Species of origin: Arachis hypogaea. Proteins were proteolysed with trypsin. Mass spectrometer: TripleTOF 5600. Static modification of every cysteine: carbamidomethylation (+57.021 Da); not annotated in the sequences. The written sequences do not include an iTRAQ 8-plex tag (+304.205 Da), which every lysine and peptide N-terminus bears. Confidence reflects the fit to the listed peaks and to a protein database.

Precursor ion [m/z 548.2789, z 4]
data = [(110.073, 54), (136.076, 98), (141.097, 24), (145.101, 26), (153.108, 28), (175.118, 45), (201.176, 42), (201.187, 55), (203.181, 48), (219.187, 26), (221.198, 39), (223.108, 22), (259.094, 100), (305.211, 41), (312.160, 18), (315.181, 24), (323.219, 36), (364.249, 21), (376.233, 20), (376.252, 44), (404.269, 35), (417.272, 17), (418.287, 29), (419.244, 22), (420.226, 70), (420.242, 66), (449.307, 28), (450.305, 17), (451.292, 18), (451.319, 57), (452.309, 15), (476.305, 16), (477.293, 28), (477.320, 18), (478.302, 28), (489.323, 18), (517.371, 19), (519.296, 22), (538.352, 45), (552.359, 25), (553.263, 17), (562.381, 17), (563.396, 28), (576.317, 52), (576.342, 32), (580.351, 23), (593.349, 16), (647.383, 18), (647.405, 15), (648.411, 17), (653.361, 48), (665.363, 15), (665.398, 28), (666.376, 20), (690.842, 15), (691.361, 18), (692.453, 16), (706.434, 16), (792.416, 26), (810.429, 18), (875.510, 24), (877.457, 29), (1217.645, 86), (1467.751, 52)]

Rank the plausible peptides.
DVGFSYPSRPDVMIFR
Confidence: 0.99
Other candidates: none in contention

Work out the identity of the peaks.
Imm-Y	136.08
y1	175.12
tag ion	305.21
int(PDV)	312.16
b1	420.24
b2	519.30
b3	576.34
y5	665.36
y11++	690.84
b5-H2O	792.42
b5	810.43
y7	877.46
y10	1217.65
y12	1467.75